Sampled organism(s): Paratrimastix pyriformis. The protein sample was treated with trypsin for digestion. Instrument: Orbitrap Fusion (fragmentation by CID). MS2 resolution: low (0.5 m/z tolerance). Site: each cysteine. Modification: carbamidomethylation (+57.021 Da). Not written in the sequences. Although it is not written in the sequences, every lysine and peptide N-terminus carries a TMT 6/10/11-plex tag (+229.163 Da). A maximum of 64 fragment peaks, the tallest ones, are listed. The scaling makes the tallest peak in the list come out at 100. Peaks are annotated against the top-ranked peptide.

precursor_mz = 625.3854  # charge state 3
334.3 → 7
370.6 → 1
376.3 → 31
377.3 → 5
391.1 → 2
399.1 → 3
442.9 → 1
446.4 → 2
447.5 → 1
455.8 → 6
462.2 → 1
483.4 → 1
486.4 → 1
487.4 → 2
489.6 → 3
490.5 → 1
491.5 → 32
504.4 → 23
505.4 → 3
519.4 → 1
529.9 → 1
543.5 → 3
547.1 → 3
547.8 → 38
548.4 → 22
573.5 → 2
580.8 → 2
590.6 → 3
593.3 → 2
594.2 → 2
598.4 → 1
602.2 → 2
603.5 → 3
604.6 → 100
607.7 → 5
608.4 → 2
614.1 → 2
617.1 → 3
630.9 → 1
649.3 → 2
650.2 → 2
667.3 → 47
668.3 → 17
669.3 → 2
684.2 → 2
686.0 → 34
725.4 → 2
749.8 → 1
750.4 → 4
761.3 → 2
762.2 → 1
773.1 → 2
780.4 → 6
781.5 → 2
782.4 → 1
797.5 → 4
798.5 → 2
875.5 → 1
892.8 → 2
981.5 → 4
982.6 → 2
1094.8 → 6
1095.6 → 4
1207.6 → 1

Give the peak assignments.
376.3  y1
504.4  y2
667.3  y3
334.3  y3^2
797.5  b5
455.8  b6^2
981.5  b7
491.5  b7^2
1094.8  b8
547.8  b8^2
604.6  b9^2
686.0  b10^2
377.3  y1 isotope
505.4  y2 isotope
668.3  y3 isotope
798.5  b5 isotope
982.6  b7 isotope
1095.6  b8 isotope

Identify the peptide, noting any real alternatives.
LPDELLALIYQK
Certainty: 99%

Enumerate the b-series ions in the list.
b5, b6, b7, b8, b9 and b10.